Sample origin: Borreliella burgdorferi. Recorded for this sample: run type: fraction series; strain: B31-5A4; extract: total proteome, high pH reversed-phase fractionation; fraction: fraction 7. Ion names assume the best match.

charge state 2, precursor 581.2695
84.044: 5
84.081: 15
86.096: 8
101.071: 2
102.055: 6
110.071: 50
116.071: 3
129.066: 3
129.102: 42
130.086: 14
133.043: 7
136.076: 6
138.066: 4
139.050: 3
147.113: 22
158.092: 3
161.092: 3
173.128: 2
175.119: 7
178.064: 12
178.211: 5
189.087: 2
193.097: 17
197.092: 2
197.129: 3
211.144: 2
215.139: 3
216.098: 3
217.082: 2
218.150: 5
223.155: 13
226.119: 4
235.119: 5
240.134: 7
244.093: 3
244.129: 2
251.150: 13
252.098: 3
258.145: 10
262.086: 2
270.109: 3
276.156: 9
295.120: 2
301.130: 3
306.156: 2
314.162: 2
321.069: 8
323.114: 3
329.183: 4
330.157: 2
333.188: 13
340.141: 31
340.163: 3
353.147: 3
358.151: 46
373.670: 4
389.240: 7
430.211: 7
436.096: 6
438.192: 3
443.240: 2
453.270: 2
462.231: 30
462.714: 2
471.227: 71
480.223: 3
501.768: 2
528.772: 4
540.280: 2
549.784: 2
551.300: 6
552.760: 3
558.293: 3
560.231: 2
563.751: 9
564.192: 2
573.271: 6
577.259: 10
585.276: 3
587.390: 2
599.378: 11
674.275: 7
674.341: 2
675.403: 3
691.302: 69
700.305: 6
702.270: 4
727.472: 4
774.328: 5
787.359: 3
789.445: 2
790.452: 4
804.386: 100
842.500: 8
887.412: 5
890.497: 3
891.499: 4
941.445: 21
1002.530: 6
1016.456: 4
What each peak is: -
Proposed peptides: unidentified